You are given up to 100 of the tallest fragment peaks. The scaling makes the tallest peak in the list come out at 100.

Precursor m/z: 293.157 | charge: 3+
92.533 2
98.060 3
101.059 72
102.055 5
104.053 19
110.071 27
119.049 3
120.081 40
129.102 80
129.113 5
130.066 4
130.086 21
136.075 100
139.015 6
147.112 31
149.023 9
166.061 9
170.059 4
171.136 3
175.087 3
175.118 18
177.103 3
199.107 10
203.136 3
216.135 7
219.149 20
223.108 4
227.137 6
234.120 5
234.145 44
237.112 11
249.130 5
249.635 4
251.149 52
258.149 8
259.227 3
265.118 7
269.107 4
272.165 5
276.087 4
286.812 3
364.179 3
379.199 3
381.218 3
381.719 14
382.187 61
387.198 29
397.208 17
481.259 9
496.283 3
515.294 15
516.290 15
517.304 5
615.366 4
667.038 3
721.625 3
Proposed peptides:
1. IHMVYSK [secure, 99%]
Mods: none
Chemical formula: C40H64N10O10S
Calculated monoisotopic mass: 876.4528 Da
Precursor neutral mass: 876.449 Da
Stretches of unproven order: I1-H2
Annotated peaks:
- immonium M, 104.053
- immonium H, 110.071
- y1-H2O, 129.102
- y1-NH3, 130.086
- immonium Y, 136.075
- y1, 147.112
- y3++, 199.107
- y2-H2O, 216.135
- y2, 234.145
- b2, 251.149
- HM internal, 269.107
- b3-H2O, 364.179
- y3-H2O, 379.199
- b3, 382.187
- y3, 397.208
- b4, 481.259

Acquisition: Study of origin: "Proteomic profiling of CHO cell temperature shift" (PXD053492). In terms of species, the sample is from Cricetulus griseus. Sample conditions: strain: CHO-K1 (monoclonal antibody producing); material: cells; medium: SFM-II; treatment: temperature shift to 31 °C. Protein cleavage by trypsin. Fragment spectra were generated by HCD and measured on Orbitrap Eclipse.